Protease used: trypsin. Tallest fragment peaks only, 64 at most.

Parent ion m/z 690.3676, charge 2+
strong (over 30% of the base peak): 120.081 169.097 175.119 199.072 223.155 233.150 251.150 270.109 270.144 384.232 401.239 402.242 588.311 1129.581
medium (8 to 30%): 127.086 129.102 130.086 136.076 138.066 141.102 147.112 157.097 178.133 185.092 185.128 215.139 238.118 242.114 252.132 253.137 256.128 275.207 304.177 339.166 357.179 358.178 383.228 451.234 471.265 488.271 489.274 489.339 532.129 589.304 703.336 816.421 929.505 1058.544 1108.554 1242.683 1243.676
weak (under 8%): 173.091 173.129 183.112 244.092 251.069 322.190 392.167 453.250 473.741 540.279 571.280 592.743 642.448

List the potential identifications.
1. HLAELLDQGVER (confidence 0.99)

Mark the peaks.
175.119 (y1); 223.155 (a2); 251.150 (b2); 304.177 (b3-H2O); 322.190 (b3); 357.179 (internal LDQ); 451.234 (b4); 571.280 (y5-NH3); 588.311 (y5); 703.336 (y6); 816.421 (y7); 929.505 (y8); 1058.544 (y9); 1129.581 (y10); 1242.683 (y11); 1243.676 (y11 13C)